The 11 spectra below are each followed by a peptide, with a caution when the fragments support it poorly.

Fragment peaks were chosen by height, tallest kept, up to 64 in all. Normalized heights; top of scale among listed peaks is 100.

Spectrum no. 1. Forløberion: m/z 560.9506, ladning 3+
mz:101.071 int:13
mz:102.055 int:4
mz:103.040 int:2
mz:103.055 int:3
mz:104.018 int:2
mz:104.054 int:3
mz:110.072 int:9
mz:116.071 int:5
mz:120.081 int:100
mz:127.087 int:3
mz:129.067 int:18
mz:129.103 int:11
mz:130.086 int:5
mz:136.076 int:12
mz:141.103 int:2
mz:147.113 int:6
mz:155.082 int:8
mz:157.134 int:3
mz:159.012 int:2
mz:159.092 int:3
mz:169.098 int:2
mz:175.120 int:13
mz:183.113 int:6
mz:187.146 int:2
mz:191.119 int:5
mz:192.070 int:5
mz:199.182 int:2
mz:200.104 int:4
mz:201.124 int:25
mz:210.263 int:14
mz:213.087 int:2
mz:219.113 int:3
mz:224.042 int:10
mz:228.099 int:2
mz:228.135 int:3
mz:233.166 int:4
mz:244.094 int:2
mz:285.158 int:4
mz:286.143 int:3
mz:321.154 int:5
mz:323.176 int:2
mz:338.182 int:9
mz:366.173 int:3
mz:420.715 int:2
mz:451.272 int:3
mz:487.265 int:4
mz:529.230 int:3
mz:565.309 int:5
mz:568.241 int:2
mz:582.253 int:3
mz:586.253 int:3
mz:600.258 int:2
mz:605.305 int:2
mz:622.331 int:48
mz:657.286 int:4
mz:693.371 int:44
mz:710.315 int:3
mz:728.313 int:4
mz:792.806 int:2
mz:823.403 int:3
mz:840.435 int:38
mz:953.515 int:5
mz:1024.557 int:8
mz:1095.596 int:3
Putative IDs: {"GAAGGE[+14.0157]EAALFAGNLYR": "50%", "GAAGGEE[+14.0157]AALFAGNLYR": "40%", "anything else": "10%"}
The site of the modification is ambiguous.
From protein: Peptide chain release factor 1 (prfA, P45872)
Interpreted peaks for the leading candidate:
120.081	imm F
622.331	y5
693.371	y6
840.435	y7
129.067	b2
101.071	a2
175.120	y1
136.076	imm Y
338.182	y2
1024.557	y9
953.515	y8
565.309	y4
321.154	y2-NH3
191.119	int FA-CO
200.104	b3
102.055	imm E
657.286	b8
728.313	b9
285.158	int GNL
823.403	b10-H2O
451.272	y3
710.315	b9-H2O
586.253	b7
219.113	int FA
228.135	int NL
1095.596	y10
605.305	y5-NH3
568.241	b7-H2O
420.715	y7++

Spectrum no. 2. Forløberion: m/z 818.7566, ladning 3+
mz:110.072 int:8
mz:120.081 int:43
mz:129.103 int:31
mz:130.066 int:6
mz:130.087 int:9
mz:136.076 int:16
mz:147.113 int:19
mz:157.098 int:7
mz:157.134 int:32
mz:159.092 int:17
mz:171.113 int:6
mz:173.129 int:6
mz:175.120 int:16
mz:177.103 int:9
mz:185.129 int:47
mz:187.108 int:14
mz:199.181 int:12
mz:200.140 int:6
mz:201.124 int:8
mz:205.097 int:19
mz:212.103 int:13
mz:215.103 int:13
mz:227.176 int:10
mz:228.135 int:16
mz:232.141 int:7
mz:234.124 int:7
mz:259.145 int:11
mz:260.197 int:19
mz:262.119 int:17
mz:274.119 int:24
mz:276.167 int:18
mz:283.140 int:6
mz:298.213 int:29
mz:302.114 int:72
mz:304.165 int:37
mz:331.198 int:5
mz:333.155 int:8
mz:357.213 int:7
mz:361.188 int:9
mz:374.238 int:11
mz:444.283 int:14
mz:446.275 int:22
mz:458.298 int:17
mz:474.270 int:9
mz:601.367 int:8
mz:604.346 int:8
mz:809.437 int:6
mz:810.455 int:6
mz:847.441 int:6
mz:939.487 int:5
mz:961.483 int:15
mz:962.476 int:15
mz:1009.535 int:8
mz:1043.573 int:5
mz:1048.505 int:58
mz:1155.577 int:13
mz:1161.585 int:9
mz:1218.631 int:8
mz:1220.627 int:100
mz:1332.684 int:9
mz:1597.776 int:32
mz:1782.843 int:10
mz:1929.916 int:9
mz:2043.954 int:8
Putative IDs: {"AIILNFANPDMVGHSGMVEPTIK": "90%"}
Elemental formula: C109H176N28O32S2; Share of listed intensity explained: 32%; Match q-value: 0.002; From protein: 2,3-bisphosphoglycerate-independent phosphoglycerate mutase (gpmI, P39773); Specificity: one end was not made by the enzyme; Order not shown by the fragments: A1-I2, A7-N8, P9-V12, G13-E19, P20-T21
Interpreted peaks:
185.129	b2
120.081	imm F
157.134	a2
1597.776	y15
129.103	y1-H2O
298.213	b3
147.113	y1
260.197	y2
458.298	y4
1155.577	y11
1782.843	y17
1929.916	y18
130.087	y1-NH3
2043.954	y19
110.072	imm H
333.155	int NFA
283.140	int ANP

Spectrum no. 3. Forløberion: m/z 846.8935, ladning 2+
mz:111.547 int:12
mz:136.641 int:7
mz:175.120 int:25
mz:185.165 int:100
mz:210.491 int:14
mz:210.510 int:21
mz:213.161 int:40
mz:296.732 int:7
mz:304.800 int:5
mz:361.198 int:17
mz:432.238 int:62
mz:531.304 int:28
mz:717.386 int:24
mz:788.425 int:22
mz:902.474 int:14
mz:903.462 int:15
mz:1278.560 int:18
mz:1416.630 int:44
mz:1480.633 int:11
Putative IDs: {"IVSDGN[+0.9840]GM[+15.9949]NAWVAWR": "80%", "IVSDGNGM[+15.9949]N[+0.9840]AWVAWR": "15%"}
The site of the modification is ambiguous.
From protein: Lysozyme C (LYZ, P00698)
Interpreted peaks for the leading candidate:
185.165	a2
432.238	y3
1416.630	y13-CH4SO
213.161	b2
531.304	y4
175.120	y1
717.386	y5
788.425	y6
361.198	y2
902.474	y7
1480.633	y13

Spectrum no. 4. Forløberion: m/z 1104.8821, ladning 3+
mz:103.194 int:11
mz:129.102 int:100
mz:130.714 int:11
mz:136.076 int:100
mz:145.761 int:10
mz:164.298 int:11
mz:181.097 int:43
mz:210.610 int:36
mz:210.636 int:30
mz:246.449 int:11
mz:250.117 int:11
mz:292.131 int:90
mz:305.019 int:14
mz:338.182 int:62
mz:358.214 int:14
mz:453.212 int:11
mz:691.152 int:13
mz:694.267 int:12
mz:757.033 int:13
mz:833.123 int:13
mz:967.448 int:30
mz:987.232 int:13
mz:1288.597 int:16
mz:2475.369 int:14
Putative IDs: {"YQKPLFIVEN[+0.9840]GLGAVDKVEEDGTIQDDYR": "45%", "YQKPLFIVENGLGAVDKVEEDGTIQDDYR isolated at M+1": "10%", "anything else": "45%"}
A deamidated peptide is hard to tell from a heavier isotope of the unmodified one.
Interpreted peaks for the leading candidate:
136.076	imm Y
292.131	b2
338.182	y2
967.448	y8
358.214	int PLF
453.212	y3

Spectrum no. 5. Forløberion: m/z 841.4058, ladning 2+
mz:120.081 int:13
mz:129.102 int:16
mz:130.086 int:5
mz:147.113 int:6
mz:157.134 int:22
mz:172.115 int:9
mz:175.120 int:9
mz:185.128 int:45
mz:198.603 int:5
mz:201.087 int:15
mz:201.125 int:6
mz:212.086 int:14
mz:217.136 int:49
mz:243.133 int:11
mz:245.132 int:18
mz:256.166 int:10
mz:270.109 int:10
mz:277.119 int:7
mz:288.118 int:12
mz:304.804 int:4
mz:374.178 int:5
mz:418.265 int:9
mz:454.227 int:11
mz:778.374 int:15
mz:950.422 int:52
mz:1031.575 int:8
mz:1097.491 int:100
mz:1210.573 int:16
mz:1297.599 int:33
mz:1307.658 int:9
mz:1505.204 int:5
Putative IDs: {"ALAESIFGDE[+14.0157]ESMIR": "45%", "ALAESIFGDEE[+14.0157]SMIR": "45%", "anything else": "10%"}
The site of the modification is ambiguous.
From protein: Negative regulator of genetic competence ClpC/MecB (clpC, P37571)
Interpreted peaks for the leading candidate:
1097.491	y9
950.422	y8
217.136	int MI-CO
185.128	b2
1297.599	y11
157.134	a2
245.132	int MI
1210.573	y10
778.374	y6
201.087	int AE
120.081	imm F
288.118	int AES
454.227	b5-H2O
256.166	b3
270.109	int AES-H2O
175.120	y1
201.125	int SI

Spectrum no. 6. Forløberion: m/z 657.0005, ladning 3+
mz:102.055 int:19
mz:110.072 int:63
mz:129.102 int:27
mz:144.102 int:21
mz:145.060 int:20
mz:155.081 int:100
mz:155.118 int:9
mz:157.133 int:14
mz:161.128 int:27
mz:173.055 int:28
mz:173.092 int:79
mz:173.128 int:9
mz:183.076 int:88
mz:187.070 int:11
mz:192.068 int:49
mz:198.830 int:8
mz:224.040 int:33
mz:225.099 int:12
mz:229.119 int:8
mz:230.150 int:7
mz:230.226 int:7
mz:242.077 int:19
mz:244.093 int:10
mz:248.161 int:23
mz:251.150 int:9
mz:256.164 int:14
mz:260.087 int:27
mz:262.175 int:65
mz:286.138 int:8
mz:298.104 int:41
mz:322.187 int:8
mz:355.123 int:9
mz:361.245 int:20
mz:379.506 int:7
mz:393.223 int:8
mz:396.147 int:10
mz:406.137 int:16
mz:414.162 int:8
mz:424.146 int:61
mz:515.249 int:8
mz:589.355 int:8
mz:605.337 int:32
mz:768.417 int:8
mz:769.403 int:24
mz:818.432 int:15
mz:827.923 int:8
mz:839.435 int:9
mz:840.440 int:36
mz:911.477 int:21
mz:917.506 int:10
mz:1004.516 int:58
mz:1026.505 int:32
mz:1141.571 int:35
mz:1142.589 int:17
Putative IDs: none found

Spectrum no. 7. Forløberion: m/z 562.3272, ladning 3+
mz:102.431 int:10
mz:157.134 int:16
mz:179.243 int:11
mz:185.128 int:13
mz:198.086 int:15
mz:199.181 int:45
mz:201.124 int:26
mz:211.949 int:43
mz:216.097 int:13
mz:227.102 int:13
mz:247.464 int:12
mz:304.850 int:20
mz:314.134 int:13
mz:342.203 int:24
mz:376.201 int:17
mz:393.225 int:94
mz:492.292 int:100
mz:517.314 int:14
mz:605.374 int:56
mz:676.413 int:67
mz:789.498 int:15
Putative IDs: {"LLDIQSPELAIVFGR[+14.0157]": "40%", "anything else": "60%"}
Interpreted peaks:
492.292	y4
393.225	y3
676.413	y6
605.374	y5
199.181	a2
342.203	b3
376.201	y3-NH3
157.134	int LA-CO
198.086	int QS-H2O
789.498	y7
216.097	int QS
185.128	int LA
314.134	int SPE
227.102	int PE

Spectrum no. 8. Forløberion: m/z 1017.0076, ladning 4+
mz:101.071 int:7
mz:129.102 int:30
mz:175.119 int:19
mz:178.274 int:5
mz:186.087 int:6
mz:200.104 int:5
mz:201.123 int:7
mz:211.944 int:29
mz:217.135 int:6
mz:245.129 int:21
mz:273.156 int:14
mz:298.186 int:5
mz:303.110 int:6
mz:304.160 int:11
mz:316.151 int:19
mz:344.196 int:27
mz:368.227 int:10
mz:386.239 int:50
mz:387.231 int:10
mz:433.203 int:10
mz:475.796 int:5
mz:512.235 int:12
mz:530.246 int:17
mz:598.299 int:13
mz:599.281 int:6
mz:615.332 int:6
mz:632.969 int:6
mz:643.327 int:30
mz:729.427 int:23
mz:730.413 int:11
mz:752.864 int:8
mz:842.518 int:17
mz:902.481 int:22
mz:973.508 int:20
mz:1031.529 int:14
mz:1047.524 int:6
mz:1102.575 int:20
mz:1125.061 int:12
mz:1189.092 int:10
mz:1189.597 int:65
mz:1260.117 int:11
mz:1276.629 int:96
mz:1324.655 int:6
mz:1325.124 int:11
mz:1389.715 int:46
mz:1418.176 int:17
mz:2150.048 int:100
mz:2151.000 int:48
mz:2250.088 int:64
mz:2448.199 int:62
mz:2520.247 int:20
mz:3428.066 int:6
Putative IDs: {"SGKIPFVISC[+71.0371]QGQEAAQVGAAFALDREMDYVLPYYR isolated at M+1": "85%", "anything else": "15%"}
From protein: 2-oxoisovalerate dehydrogenase subunit alpha (bfmBAA, P37940)
Interpreted peaks:
2150.048	y18
1189.597	y20++ isotope
2448.199	y21
386.239	b4
344.196	int PFV
729.427	b7
973.508	y7
175.119	y1
842.518	b8
273.156	b3
598.299	y4
1125.061	y19++
1260.117	y22++
1189.092	y20++
368.227	b4-H2O
752.864	y11++
101.071	imm Q
1324.655	y23++
200.104	int GAA

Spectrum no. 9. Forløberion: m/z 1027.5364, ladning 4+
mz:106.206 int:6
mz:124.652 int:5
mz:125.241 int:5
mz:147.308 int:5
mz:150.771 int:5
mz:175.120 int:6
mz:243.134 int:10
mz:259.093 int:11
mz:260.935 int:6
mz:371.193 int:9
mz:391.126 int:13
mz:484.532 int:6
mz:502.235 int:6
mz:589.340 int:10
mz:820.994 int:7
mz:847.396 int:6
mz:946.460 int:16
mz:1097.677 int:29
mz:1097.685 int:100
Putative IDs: {"LEQYGGQAVSSIEELMETC[+71.0371]DIVIATTGVPGLIKPAFVR isolated at M+1": "60%", "anything else": "40%"}
Interpreted peaks:
1097.685	y10
946.460	b9
391.126	int TC[+71.0371]D
259.093	int EE
243.134	b2
371.193	b3
502.235	int C[+71.0371]DIV
847.396	b8
175.120	y1

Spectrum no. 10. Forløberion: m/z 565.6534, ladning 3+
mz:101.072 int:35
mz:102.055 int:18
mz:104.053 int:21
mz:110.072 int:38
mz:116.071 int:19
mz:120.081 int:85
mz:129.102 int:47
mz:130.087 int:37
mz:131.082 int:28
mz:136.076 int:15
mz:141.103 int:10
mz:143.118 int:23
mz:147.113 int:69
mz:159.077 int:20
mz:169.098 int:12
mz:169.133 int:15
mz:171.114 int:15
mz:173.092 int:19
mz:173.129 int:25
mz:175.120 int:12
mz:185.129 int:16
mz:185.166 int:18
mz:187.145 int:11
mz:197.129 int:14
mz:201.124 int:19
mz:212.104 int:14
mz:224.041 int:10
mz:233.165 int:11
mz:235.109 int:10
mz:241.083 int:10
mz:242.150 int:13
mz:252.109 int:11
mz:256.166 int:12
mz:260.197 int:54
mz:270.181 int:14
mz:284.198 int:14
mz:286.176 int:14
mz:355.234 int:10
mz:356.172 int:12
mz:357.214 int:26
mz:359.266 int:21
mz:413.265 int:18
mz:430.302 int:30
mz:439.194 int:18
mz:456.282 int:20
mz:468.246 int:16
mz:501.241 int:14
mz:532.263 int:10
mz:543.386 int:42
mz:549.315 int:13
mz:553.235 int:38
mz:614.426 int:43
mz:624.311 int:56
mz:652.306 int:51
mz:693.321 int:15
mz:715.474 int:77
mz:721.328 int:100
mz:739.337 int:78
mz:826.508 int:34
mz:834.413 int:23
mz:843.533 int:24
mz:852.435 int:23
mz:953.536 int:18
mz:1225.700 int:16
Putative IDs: {"SAE[+14.0157]HNVSLQTALAVIK": "85%", "anything else": "15%"}
Elemental formula: C74H127N21O24; Share of listed intensity explained: 72%; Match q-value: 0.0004; Order not shown by the fragments: S1-A2, E3-H4
Interpreted peaks:
721.328	b7-H2O
739.337	b7
715.474	y7
147.113	y1
624.311	a6
260.197	y2
652.306	b6
129.102	y1-H2O
614.426	y6
543.386	y5
553.235	b5
110.072	imm H
130.087	y1-NH3
101.072	imm Q
826.508	y8-NH3
430.302	y4
131.082	a2
357.214	int TALA
173.129	int SL-CO
843.533	y8
834.413	b8-H2O
143.118	int AV-CO
359.266	y3
159.077	b2
173.092	int TA
201.124	int SL
413.265	y8-H2O++
439.194	b4
185.129	int AL
171.114	int AV
286.176	int TAL
284.198	int LAV
242.150	int LQ
256.166	int ALA
252.109	int HN
355.234	int ALAV
532.263	b10-H2O++

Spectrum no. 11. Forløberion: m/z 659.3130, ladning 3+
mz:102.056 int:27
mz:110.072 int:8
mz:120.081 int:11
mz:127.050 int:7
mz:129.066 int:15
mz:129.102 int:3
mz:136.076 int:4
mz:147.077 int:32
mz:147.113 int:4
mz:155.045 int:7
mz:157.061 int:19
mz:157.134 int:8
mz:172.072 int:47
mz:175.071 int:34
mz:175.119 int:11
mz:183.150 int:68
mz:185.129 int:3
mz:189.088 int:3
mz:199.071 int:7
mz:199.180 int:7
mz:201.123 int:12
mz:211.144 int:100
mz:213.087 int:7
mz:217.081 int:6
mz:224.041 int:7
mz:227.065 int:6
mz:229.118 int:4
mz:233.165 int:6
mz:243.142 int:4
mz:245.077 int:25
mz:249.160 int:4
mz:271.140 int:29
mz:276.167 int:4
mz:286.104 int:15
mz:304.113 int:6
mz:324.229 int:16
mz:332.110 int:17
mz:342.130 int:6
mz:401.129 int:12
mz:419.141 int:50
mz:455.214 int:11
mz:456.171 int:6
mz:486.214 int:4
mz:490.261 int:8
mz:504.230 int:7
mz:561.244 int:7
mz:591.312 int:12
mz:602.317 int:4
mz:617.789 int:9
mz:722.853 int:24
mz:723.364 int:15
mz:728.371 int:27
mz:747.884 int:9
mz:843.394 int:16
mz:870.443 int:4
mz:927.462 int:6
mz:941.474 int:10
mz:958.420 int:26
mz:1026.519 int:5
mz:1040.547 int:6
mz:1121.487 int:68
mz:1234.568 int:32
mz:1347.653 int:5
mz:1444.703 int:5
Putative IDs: {"SSEDIPLIYDDHTAE[+14.0157]TR": "85%", "anything else": "15%"}
Elemental formula: C84H130N22O33; Share of listed intensity explained: 75%; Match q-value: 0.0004; From protein: UPF0354 protein YtpQ (ytpQ, O34496); Order not shown by the fragments: A14-E15
Interpreted peaks:
211.144	int IP
183.150	int IP-CO
1121.487	y9
419.141	b4
175.071	b2
147.077	a2
1234.568	y10
728.371	y6
102.056	imm E
958.420	y8
245.077	int ED
722.853	y12++
157.061	b2-H2O
332.110	int SED
324.229	int IPL
843.394	y7
286.104	b3-H2O
401.129	b4-H2O
201.123	int DI-CO
591.312	y5
455.214	int EDIP
175.119	y1
617.789	y10++
110.072	imm H
490.261	y4
561.244	y9++
199.071	int SE-H2O
304.113	b3
227.065	int ED-H2O
217.081	int SE
1347.653	y11
1444.703	y12
136.076	imm Y
602.317	int PLIYD
229.118	int DI
276.167	y2
189.088	int SE-CO

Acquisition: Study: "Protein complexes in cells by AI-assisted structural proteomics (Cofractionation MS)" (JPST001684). This sample is of Bacillus subtilis subsp. subtilis str. 168 origin. The enzyme used for digestion was trypsin. Acquisition instrument: Q Exactive.